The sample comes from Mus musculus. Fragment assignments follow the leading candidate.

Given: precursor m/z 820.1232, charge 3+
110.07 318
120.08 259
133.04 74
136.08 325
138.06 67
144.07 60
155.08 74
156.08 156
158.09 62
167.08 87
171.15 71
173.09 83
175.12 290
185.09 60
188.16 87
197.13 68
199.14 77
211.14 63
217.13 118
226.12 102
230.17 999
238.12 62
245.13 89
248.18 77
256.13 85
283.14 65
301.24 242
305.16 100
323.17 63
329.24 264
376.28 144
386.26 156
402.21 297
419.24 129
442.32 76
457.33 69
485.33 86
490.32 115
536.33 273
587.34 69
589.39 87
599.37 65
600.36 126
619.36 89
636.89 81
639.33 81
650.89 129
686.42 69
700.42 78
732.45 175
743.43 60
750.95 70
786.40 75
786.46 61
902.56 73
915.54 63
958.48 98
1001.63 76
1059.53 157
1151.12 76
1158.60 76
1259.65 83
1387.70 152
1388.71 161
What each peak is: 230.17 tag ion, 136.08 immonium Y, 402.21 y3-NH3, 175.12 y1, 536.33 b6++, 329.24 b1, 120.08 immonium F, 301.24 a1, 1388.71 y12 iso1, 1059.53 y9, 386.26 b2, 1387.70 y12, 650.89 b8++, 419.24 y3, 600.36 b7++, 217.13 int(PF-CO), 305.16 y2-NH3, 958.48 y8, 245.13 int(PF), 485.33 b3, 173.09 int(TA), 1259.65 y11, 639.33 y5, 700.42 b9++, 1158.60 y10, 786.40 y6, 155.08 int(TA-H2O), 750.95 b10++, 457.33 a3, 587.34 int(NK(+229.16)N(+0.98)), 599.37 b4, 283.14 y4-NH3++, 158.09 y1-NH3, 786.46 b11++
Rank 1: (+229.16)-VGVNK(+229.16)N(+0.98)QTVTATFGYPFR
Confidence in the match: high
Runners-up: none close
Modified residues: a TMT 6/10/11-plex tag on the N-terminus, a TMT 6/10/11-plex tag on K5 and deamidation on N6; Chemical formula: C107[13C]8H178N26[15N]2O31; Monoisotopic mass: 2457.3422 Da; Backbone bonds with an ion: 14 of 17; Source protein: Synaptophysin-like protein 1 (Sypl1, O09117); Position in protein: 67-84; Observed mass: 2457.348 Da; Order not shown by the fragments: K5-N6, G14-Y15, P16-F17